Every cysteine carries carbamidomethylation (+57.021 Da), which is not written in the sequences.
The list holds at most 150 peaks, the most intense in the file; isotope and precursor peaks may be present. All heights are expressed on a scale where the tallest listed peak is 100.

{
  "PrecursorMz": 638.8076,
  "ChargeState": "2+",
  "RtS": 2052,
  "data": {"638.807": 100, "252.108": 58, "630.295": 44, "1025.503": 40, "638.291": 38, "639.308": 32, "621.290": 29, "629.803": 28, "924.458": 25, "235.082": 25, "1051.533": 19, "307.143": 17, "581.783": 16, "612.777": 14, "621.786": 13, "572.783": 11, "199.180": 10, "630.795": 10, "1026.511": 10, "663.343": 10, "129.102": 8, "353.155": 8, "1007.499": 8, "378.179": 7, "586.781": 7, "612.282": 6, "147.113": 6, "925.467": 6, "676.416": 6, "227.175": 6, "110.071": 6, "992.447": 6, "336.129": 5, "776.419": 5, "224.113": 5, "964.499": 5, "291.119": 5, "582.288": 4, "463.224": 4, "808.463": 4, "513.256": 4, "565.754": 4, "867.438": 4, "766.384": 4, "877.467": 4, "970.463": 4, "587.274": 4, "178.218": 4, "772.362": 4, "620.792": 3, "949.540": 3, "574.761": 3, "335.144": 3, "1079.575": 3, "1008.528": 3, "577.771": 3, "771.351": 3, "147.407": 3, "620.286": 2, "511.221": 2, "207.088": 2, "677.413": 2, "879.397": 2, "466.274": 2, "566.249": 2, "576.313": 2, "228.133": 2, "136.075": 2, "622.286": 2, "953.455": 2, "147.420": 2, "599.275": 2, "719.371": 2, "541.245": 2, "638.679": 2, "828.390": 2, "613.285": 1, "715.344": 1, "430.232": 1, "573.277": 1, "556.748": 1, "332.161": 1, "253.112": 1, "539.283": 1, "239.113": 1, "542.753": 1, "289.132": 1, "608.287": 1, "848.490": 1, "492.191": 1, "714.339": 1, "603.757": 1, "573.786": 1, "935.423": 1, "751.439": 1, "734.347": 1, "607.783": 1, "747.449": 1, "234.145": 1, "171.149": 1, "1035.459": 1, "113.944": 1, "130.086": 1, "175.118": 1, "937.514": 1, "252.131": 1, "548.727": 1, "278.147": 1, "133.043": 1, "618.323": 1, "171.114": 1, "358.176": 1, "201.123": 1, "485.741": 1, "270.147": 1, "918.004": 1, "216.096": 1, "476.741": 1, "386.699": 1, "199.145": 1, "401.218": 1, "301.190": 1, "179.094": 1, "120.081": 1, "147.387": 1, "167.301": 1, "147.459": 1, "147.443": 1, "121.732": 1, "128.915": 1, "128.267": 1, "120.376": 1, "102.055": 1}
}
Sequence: NHTGTKPYACK - very high
Mods: only the fixed ones
Formula: C54H85N17O17S
Error: -1.8 ppm
Bonds covered: 9 of 10
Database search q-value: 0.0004
Stretches of unproven order: K6-P7
Ion assignments:
638.807 → precursor^2
252.108 → b2
630.295 → precursor-NH3^2
1025.503 → y9
639.308 → precursor^2 13C
629.803 → precursor-H2O^2
924.458 → y8
235.082 → b2-NH3
307.143 → y2
581.783 → y10^2
572.783 → y10-H2O^2
630.795 → precursor-NH3^2 13C
1026.511 → y9 13C
129.102 → y1-H2O
353.155 → b3
1007.499 → y9-H2O
378.179 → y3
147.113 → y1
925.467 → y8 13C
110.071 → Imm-H
336.129 → b3-NH3
224.113 → a2
582.288 → y10^2 13C
513.256 → y9^2
565.754 → b10^2
867.438 → y7
766.384 → y6
970.463 → b9
335.144 → b3-H2O
511.221 → b5
566.249 → b10^2 13C
136.075 → Imm-Y
953.455 → b9-NH3
541.245 → y4
573.277 → y10-NH3^2
556.748 → b10-H2O^2
332.161 → internal PYA
253.112 → b2 13C
239.113 → internal HT
289.132 → y2-H2O
492.191 → internal PYAC
573.786 → y10-NH3^2 13C
130.086 → y1-NH3
133.043 → Imm-C(cam)
485.741 → b9^2
Likely co-fragmented peptide: LLSSTLSLSSNR/2 at m/z 639.36, with y1 175.118, b2 227.175, y4 463.224, y5 576.313, y6 663.343, y7 776.419, y8 877.467, y9 964.499, y10 1051.533

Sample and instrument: The sample: run type: standard; material: synthetic tryptic peptide pool. MS instrument: Orbitrap Fusion ETD | fragmentation: HCD. Sample: chemically synthesised peptides.